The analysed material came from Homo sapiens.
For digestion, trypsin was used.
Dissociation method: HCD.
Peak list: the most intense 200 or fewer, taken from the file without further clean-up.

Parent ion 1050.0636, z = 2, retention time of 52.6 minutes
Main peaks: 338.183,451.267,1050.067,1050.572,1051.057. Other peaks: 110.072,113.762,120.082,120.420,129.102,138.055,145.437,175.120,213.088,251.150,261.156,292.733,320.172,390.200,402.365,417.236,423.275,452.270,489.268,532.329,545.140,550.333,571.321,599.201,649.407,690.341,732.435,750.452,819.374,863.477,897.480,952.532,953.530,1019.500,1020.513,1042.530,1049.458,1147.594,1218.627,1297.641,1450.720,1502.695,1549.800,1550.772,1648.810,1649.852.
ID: SIHIVVTMAKSLENSVENK, high
Mods: none
Molecular formula: C90H155N25O30S
Organism: Homo sapiens
Stretches of unproven order: S1-H3, S11-L12, N14-S15, N18-K19
Annotation:
110.072 H immonium
129.102 y1-H2O
251.150 int IH
261.156 y2
320.172 b3-H2O
338.183 b3
390.200 y3
423.275 a4
451.267 b4
452.270 b4 13C
489.268 y4
532.329 b5-H2O
550.333 b5
649.407 b6
690.341 y6
732.435 b7-H2O
750.452 b7
819.374 y7
863.477 b8-H2O
952.532 b9
953.530 b9 13C
1019.500 y9
1050.067 parent(2+)
1050.572 parent(2+) 13C
1147.594 y10
1218.627 y11
1450.720 y13
1549.800 y14